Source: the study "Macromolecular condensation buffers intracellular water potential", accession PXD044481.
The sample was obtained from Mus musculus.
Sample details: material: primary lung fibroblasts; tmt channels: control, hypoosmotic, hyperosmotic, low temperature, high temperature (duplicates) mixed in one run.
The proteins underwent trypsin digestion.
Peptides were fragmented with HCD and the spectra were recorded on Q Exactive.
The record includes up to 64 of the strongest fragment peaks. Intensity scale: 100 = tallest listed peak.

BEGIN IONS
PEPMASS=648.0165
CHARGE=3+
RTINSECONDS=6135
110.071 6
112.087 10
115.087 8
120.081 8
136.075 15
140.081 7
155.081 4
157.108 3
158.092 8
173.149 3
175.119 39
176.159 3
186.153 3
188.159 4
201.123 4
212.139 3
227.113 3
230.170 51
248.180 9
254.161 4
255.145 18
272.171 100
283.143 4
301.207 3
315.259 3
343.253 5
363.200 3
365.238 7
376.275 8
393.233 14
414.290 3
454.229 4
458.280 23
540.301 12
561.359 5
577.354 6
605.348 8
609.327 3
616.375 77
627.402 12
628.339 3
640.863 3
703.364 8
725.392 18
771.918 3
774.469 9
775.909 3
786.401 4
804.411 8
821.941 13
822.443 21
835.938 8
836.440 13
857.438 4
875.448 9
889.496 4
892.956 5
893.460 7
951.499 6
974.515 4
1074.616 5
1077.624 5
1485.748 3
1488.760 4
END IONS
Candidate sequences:
- [TMT6plex]-YFYTAVSRPGLGEPR	0.99
Modifications: a TMT 6/10/11-plex tag on the N-terminus | Chemical formula: C87[13C]4H137N22[15N]O24 | Monoisotopic mass: 1941.0311 Da | Bond coverage: 10 of 14 | From protein: MHC H-2K antigen (H2-K1, Q31142) | Residues: 28-42 | Species: Mus musculus | Neutral mass: 1941.028 Da | Stretches of unproven order: S7-R8, G10-E13
Peak labels: 272.171 = y2 | 230.170 = whole tag | 175.119 = y1 | 255.145 = y2-NH3 | 725.392 = y7 | 136.075 = imm Y | 393.233 = b1 | 836.440 = b13^2 isotope | 540.301 = b2 | 112.087 = imm R-NH3 | 875.448 = b5 | 835.938 = b13^2 | 120.081 = imm F | 804.411 = b4 | 158.092 = y1-NH3 | 703.364 = b3 | 365.238 = a1 | 951.499 = y9-NH3 | 155.081 = int PG | 254.161 = y2-H2O | 857.438 = b5-H2O | 974.515 = b6 | 454.229 = int PGLGE | 786.401 = b4-H2O | 628.339 = y6 | 157.108 = y1-H2O | 609.327 = b8^2 | 363.200 = y7^2